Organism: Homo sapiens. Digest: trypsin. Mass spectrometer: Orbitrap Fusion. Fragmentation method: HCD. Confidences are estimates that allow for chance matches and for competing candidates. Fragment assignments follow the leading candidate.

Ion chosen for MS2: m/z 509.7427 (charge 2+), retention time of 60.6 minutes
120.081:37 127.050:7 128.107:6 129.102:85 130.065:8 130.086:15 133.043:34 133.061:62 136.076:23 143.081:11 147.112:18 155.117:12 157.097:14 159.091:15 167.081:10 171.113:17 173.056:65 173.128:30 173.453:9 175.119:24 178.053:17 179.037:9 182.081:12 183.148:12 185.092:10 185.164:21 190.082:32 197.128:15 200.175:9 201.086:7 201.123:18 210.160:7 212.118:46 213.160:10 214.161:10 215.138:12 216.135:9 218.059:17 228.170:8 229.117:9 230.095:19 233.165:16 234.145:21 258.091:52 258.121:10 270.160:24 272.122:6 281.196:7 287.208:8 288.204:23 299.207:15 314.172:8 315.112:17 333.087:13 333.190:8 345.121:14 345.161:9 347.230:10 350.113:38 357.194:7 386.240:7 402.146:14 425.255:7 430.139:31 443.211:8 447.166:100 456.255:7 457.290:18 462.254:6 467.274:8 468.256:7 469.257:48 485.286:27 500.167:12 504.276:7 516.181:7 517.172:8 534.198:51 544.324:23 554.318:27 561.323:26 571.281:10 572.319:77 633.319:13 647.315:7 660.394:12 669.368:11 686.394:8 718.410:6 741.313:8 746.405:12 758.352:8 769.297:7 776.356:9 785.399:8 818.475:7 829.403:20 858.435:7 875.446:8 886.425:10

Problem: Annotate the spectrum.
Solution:
y1 133.061
y2 190.082
y3 350.113
y4 447.166
y5 534.198
b2 228.170
b3 299.207
b4 485.286
b5 572.319
b6 669.368
b7 829.403
b8 886.425
y2-NH3 173.056
y3-NH3 333.087
y4-NH3 430.139
y5-NH3 517.172
b2-H2O 210.160
b3-H2O 281.196
b4-H2O 467.274
b4-NH3 468.256
b4-H2O^2+ 234.145
a2 200.175
a4 457.290
a5 544.324
a8 858.435
int. PC(cam)G 315.112
int. SPC(cam) 345.121
int. VAW 357.194
int. SPC(cam)G 402.146
imm. C(cam) 133.043
imm. W 159.091

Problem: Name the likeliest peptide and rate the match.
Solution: KVAWSPC(cam)GN (confidence 0.99)

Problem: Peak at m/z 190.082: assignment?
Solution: Ion y2 is the peak at m/z 190.082: the last 2 residues (GN), charge 1+.

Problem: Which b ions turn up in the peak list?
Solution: b2, b3, b4, b5, b6, b7 and b8.

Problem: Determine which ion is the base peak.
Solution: That peak, m/z 447.166, is y4: the last 4 residues (PCGN), charge 1+.

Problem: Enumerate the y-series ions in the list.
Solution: y1, y2, y3, y4 and y5.